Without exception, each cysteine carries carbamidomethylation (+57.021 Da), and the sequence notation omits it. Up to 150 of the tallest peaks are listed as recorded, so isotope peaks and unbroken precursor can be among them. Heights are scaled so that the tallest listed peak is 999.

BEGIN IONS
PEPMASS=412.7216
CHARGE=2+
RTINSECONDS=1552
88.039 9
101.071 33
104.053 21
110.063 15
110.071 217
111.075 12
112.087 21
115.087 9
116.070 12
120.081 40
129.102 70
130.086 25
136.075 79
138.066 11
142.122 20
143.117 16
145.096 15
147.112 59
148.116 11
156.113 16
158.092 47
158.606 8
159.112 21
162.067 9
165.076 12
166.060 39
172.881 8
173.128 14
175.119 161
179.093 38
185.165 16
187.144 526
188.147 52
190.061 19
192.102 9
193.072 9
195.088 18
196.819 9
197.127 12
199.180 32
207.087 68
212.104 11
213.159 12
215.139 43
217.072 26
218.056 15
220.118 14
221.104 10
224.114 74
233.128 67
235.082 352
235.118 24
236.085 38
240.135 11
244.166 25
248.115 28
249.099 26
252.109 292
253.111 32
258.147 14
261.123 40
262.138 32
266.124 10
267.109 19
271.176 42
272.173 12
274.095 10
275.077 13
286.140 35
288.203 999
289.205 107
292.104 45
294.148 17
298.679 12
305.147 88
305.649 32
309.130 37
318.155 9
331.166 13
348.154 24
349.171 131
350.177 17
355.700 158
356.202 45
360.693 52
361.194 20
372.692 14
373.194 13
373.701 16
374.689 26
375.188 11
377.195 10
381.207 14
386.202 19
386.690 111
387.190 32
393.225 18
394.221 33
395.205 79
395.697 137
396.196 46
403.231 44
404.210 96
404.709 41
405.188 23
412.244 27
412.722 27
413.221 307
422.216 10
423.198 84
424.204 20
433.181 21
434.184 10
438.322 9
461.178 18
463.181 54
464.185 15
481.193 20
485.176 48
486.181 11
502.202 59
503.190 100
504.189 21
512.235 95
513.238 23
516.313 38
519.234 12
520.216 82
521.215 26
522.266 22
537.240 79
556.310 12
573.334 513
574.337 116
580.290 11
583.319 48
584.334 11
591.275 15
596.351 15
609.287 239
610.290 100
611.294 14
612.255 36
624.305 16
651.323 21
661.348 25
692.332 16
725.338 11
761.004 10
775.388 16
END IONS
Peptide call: NHGLDLR (prob. 0.99)
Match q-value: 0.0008
From protein: Short-wave-sensitive opsin 1 (OPN1SW, P03999)
Position in protein: 274-280
Taxon: Homo sapiens
Observed mass: 823.429 Da
Explained peaks: 88.039 [imm D] | 110.071 [imm H] | 111.075 [imm H isotope] | 112.087 [imm R-NH3] | 158.092 [y1-NH3] | 175.119 [y1] | 195.088 [HG internal] | 224.114 [a2] | 235.082 [b2-NH3] | 236.085 [b2-NH3 isotope] | 252.109 [b2] | 253.111 [b2 isotope] | 271.176 [y2-NH3] | 286.140 [GLD internal] | 288.203 [y2] | 289.205 [y2 isotope] | 292.104 [b3-NH3] | 309.130 [b3] | 355.700 [y6²⁺] | 356.202 [y6²⁺ isotope] | 386.202 [y3-NH3] | 394.221 [a4] | 403.231 [y3] | 404.210 [precursor-NH3²⁺] | 404.709 [precursor-NH3²⁺ isotope] | 405.188 [b4-NH3] | 412.722 [precursor²⁺] | 422.216 [b4] | 423.198 [HGLD internal] | 424.204 [HGLD internal isotope] | 516.313 [y4] | 519.234 [b5-H2O] | 520.216 [b5-NH3] | 521.215 [b5-NH3 isotope] | 537.240 [b5] | 556.310 [y5-NH3] | 573.334 [y5] | 574.337 [y5 isotope]

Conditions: The sample was obtained from Homo sapiens. Conditions of this sample: material: retinal pigment epithelium, organelle-enriched fraction; clinical group: early AMD (Minnesota Grading System stage 2). Peptides were produced with trypsin as the protease. Instrument of acquisition: Orbitrap Fusion Lumos.